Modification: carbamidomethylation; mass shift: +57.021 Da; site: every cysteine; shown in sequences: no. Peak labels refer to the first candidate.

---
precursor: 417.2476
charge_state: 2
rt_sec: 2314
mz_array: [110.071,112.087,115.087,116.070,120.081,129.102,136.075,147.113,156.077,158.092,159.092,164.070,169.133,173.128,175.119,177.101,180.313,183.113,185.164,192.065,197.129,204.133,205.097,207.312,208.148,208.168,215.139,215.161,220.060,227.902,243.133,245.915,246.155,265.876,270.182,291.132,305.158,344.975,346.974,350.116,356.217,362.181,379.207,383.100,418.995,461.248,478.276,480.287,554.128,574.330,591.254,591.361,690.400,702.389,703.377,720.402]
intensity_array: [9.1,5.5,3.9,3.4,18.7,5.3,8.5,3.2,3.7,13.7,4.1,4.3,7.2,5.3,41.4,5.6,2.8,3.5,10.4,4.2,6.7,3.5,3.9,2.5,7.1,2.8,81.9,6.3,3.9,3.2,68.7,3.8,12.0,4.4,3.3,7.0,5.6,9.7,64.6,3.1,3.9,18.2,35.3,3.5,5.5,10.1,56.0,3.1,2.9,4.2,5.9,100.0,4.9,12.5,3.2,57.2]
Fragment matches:
175.119,y1 +R
379.207,y3 +GF
478.276,y4 +V
591.361,y5 +I
720.402,y6 +E
243.133,b2 +IE
356.217,b3 +I
158.092,y1-NH3
305.158,y2-NH3
362.181,y3-NH3
461.248,y4-NH3
574.330,y5-NH3
702.389,y6-H2O
703.377,y6-NH3
215.139,a2
177.101,internal-GF-CO
205.097,internal-GF
270.182,internal-IVG
112.087,Imm-R-NH3
120.081,Imm-F
Peptide matches: {"IEIVGFR": "near certain"}
PTMs: none | Calculated mass: 832.4807 Da | Matched intensity: 69% | Backbone bonds with an ion: 5 of 6 | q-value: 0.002 | Observed mass: 832.481 Da | Residues whose order the peaks leave open: G5-F6

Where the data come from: Proteins were cut into peptides with trypsin. Fragmentation was carried out by HCD, with Q Exactive as the instrument.